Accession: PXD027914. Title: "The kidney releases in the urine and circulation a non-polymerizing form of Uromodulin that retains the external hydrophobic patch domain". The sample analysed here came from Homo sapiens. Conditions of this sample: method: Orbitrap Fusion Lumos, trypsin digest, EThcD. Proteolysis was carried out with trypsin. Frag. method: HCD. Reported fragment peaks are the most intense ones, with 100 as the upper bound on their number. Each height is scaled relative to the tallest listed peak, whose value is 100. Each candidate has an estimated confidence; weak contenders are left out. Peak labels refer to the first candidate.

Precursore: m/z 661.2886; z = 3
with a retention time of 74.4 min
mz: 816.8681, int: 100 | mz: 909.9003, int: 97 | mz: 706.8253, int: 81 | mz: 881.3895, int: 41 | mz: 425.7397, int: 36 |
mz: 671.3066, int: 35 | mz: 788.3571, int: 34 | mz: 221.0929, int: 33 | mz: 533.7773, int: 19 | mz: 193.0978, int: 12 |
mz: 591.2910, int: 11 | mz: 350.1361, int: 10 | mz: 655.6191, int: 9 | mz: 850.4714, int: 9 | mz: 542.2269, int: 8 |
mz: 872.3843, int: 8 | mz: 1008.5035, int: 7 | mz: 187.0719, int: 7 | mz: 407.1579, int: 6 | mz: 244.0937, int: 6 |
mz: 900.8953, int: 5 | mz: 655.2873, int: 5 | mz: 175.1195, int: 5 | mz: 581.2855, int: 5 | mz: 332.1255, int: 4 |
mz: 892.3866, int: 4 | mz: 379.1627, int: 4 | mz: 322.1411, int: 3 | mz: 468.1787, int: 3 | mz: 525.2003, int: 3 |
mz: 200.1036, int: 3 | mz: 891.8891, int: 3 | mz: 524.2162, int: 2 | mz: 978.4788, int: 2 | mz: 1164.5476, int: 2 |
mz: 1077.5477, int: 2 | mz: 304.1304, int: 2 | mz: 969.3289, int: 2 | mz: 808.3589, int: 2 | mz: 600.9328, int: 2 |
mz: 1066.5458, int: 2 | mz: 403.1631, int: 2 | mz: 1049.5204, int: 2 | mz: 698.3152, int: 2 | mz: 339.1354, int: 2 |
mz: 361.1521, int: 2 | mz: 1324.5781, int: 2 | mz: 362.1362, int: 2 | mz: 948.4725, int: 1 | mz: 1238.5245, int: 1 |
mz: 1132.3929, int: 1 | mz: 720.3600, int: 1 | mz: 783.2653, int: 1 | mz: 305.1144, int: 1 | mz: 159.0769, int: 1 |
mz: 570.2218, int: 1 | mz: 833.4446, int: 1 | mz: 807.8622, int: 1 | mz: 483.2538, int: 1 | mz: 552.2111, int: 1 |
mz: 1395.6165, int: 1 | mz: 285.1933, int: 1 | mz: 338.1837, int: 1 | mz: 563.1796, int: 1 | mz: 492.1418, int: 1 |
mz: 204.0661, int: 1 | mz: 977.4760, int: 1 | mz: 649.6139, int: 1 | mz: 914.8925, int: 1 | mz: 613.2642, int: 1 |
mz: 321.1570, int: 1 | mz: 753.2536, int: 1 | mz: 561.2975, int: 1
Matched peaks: int. GE-CO at 159.0769 | y1 at 175.1195 | int. GE at 187.0719 | a2 at 193.0978 | b2 at 221.0929 | int. GEG at 244.0937 | y2-NH3 at 321.1570 | a3 at 322.1411 | b3-H2O at 332.1255 | y2 at 338.1837 | b3 at 350.1361 | a4 at 379.1627 | b4 at 407.1579 | y6²⁺ at 425.7397 | y7²⁺ at 483.2538 | int. C[Carbamidomethyl]DTD at 492.1418 | y8²⁺ at 533.7773 | a5 at 542.2269 | b5-H2O at 552.2111 | b5 at 570.2218 | y4 at 581.2855 | y9²⁺ at 591.2910 | p-H2O³⁺ at 655.2873 | p-NH3³⁺ at 655.6191 | y10²⁺ at 671.3066 | y11-NH3²⁺ at 698.3152 | y11²⁺ at 706.8253 | y5-NH3 at 720.3600 | y12²⁺ at 788.3571 | y13-H2O²⁺ at 807.8622 | y13-NH3²⁺ at 808.3589 | y13²⁺ at 816.8681 | y6-NH3 at 833.4446 | y6 at 850.4714 | y14-H2O²⁺ at 872.3843 | y14²⁺ at 881.3895 | y15-H2O²⁺ at 900.8953 | y15²⁺ at 909.9003 | y7-NH3 at 948.4725 | y8-NH3 at 1049.5204 | y8 at 1066.5458 | b10 at 1132.3929 | y9-NH3 at 1164.5476 | y10-NH3 at 1324.5781 | y11-NH3 at 1395.6165
Proposed peptide: YGEGYAC[Carbamidomethyl]DTDLRGWYR (secure, 99%)
Elemental formula: C87H120N24O28S; Calculated monoisotopic mass: 1980.8425 Da; Mass error: +0.8 ppm; Share of listed intensity explained: 92%; Backbone bonds with an ion: 13 of 15; Protein: Uromodulin (UMOD, P07911); Protein's organism: Homo sapiens; Cleavage: one end was not made by the enzyme; Residues whose order the peaks leave open: L11-R12, G13-W14